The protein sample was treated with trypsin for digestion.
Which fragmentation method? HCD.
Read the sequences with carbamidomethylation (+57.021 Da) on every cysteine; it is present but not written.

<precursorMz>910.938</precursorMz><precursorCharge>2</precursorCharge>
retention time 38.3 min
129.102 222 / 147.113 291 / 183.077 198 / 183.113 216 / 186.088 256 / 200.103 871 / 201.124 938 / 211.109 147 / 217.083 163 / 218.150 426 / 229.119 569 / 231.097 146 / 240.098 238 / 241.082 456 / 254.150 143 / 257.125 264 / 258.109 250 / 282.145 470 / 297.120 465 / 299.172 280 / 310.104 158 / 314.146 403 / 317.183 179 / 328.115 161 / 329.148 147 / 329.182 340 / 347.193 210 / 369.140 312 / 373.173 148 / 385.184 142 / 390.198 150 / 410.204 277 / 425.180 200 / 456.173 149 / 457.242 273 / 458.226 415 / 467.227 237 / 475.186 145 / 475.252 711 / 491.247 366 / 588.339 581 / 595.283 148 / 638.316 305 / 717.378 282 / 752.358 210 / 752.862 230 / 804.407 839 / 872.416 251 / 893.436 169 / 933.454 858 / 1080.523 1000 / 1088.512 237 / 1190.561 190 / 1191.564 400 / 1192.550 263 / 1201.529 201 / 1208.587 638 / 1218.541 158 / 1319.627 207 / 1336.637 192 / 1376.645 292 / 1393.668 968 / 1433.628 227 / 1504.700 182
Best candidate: EVAQGQQFESEIQEAK
Probability: 0.99
Not ruled out: none
PTMs: none
Elemental formula: C77H121N21O30
Calculated monoisotopic mass: 1819.8588 Da
Residues the ladder does not order: E1-V2, A3-Q4
Ions assigned: y1-H2O 129.102, y1 147.113, int(QG) 186.088, int(AQ) 200.103, a2 201.124, b2-H2O 211.109, int(ES) 217.083, y2 218.150, b2 229.119, int(QE-H2O) 240.098, int(QQ) 257.125, int(QE) 258.109, b3-H2O 282.145, int(VAQ) 299.172, int(QGQ) 314.146, int(QEA) 329.148, y3-H2O 329.182, y3 347.193, int(AQGQ) 385.184, b4-H2O 410.204, y4-H2O 457.242, y4-NH3 458.226, y8²⁺ 467.227, y4 475.252, y5 588.339, b6-H2O 595.283, y6 717.378, y13-H2O²⁺ 752.358, y13-H2O²⁺ isotope 752.862, y7 804.407, y8 933.454, y9 1080.523, y10-H2O 1190.561, y10-NH3 1191.564, y10 1208.587, y11 1336.637, y12-NH3 1376.645, y12 1393.668, y13-NH3 1504.700
Likely also present: EEQSEENTSFFTNEK, charge 2, m/z 909.89; its peaks: y3 390.198, y4 491.247, y5 638.316, y7 872.416